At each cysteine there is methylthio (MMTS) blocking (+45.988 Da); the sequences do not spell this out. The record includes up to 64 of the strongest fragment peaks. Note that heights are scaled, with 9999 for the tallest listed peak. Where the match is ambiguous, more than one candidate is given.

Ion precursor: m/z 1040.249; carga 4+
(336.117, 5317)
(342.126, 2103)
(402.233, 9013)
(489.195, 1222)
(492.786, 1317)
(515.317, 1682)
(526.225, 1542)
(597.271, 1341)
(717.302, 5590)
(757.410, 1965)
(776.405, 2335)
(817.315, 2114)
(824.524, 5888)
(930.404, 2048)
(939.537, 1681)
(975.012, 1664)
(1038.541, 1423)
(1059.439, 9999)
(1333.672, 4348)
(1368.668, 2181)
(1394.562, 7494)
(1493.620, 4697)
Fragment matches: 402.233 = y4, 515.317 = y5 +L, 824.524 = y8 +PVI, 939.537 = y9 +D, 975.012 = y17²⁺, 817.315 = b7, 930.404 = b8 +L, 1059.439 = b9 +E, 1394.562 = b12 +YGD, 1493.620 = b13 +V, 336.117 = int. YGD, 342.126 = int. PDE, 489.195 = int. PDEF, 717.302 = int. PDEFLD
Plausible peptides:
1. KADEEEDLEYGDVPDEFLDPLM[Oxidation]YTIM[Oxidation]KDPVILPASK	0.90
PTMs: oxidation on M22 and oxidation on M26
Theoretical neutral mass: 4156.9636 Da
Matched intensity: 79%
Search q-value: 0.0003
Protein: E4 ubiquitin-protein ligase UFD2 (UFD2, P54860)

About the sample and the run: Derived from Saccharomyces cerevisiae. The proteins were cleaved with trypsin. Spectra from Q Exactive.